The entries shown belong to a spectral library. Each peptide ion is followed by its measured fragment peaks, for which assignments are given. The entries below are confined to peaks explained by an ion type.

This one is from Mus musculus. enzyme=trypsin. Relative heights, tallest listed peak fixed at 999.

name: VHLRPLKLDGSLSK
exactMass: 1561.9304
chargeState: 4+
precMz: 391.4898
mz: [110.072, 129.102, 130.086, 147.113, 209.140, 216.134, 234.145, 237.134, 366.723, 366.973, 442.942, 488.627, 488.961, 491.281, 606.308]
rel_int: [723, 999, 508, 588, 97, 142, 364, 331, 169, 193, 148, 398, 402, 194, 185]
label: ["imm(H)", "y1-H2O", "y1-NH3", "y1", "a2", "y2-H2O", "y2", "b2", "y13++++", "y13++++ 13C", "y12+++", "y13+++", "y13+++ 13C", "y5", "y6"]
Estimated confidence: confident

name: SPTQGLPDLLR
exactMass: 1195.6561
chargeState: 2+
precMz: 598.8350
mz: [101.071, 157.097, 175.119, 185.092, 258.144, 268.129, 401.286, 613.366, 726.448, 783.474, 894.500, 911.539, 1012.575]
rel_int: [143, 401, 345, 248, 142, 130, 286, 999, 173, 916, 151, 286, 501]
label: ["imm(Q)", "a2", "y1", "b2", "a3", "b3-H2O", "y3", "y5", "y6", "y7", "y8-NH3", "y8", "y9"]
Estimated confidence: confident